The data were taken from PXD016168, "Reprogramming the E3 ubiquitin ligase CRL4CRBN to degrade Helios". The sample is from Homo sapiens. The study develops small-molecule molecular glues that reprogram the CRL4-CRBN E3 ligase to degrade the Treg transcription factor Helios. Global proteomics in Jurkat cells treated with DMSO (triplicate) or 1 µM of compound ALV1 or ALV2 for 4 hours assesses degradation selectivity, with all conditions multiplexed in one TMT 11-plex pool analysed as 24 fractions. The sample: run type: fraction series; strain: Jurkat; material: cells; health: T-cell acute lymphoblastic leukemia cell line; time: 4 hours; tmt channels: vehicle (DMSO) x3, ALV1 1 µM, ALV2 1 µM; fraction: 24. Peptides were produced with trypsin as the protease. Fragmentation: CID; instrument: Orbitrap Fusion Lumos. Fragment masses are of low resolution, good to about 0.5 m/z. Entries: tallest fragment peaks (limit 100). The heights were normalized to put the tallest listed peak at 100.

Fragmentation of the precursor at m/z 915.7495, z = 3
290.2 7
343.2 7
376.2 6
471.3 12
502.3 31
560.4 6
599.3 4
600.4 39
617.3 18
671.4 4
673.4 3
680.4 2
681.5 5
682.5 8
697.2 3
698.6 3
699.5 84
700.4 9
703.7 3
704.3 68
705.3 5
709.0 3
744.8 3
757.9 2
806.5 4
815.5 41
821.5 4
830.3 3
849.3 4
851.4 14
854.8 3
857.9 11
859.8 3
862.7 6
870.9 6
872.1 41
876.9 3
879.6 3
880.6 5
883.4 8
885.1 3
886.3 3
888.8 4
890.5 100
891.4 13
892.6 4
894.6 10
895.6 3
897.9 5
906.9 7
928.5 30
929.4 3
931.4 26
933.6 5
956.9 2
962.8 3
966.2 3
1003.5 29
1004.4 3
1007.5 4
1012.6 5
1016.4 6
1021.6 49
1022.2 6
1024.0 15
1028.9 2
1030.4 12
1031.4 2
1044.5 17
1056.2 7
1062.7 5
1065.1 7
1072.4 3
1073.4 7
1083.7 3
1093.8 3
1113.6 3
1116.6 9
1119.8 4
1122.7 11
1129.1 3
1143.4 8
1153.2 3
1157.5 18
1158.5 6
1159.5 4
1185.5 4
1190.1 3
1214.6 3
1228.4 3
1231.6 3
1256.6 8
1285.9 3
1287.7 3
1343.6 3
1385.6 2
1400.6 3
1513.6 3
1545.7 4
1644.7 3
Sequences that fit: {"[TMT6plex]-LQEVPHEGPM[Oxidation]C[Trioxidation]DLLWSDPDDR": 0.90}
Error: +0.2 ppm | Order not shown by the fragments: P5-H6, P9-C11, P18-D19, D20-R21
Marked peaks: y7 = 890.5, b4 = 699.5, y6 = 704.3, b15²⁺ = 1021.6, b12²⁺ = 815.5, b13²⁺ = 872.1, b3 = 600.4, y4 = 502.3, b14²⁺ = 928.5, y8 = 1003.5, y5 = 617.3, b7-H2O = 1044.5, y17²⁺ = 1024.0, y7 M+1 = 891.4, b2 = 471.3, b17²⁺ = 1122.7, y9 = 1116.6, b4 M+1 = 700.4, b1 = 343.2, y2 = 290.2, y15²⁺ = 906.9, y18²⁺ = 1073.4, b8²⁺ = 560.4, b7 = 1062.7, y6 M+1 = 705.3, b4-H2O = 681.5, b6 = 933.6, y8 M+1 = 1004.4, y10 = 1231.6, b11²⁺ = 757.9